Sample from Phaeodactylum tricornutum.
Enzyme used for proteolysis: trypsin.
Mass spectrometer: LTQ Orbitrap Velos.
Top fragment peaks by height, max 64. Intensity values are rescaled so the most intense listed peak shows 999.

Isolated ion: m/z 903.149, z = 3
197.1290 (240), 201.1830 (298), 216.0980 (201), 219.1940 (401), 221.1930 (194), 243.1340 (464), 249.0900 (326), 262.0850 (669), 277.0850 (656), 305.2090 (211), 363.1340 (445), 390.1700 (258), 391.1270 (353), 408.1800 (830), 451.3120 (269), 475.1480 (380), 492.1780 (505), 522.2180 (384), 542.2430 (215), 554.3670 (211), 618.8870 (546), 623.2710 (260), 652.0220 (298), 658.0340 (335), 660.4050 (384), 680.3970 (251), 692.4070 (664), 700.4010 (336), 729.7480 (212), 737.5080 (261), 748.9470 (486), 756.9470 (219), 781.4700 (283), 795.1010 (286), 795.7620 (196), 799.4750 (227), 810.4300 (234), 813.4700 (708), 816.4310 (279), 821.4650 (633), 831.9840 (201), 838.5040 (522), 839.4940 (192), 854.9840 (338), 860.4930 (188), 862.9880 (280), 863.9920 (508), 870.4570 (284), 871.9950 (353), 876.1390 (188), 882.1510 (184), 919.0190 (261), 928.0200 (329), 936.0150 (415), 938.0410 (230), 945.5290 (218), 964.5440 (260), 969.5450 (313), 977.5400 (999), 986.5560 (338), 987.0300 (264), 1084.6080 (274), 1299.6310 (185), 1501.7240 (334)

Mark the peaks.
{"408.18": "y3+", "522.22": "y4+", "623.27": "y5+", "737.51": "b1+", "618.89": "b6++", "700.40": "b7++", "756.95": "b8++", "821.47": "b9++", "872.00": "b10++", "936.02": "b11++", "986.56": "b12++", "243.13": "y2-H2O+", "390.17": "y3-H2O+", "862.99": "b10-H2O++", "977.54": "b12-H2O++", "1084.61": "b14-H2O++", "363.13": "internal-TNM(ox)", "391.13": "internal-NM(ox)E", "305.21": "intact tag"}

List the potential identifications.
1. (itraq8)-K(itraq8)IEGVTM(diox)IETQTITNM(ox)EI (probable)

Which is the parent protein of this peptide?
Uncharacterized protein (PHATRDRAFT_47103, B7G2G3), residues 130 to 147.

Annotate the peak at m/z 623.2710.
m/z 623.2710 is assigned as y5+, that is, the last 5 residues (TNMEI), charge 1+.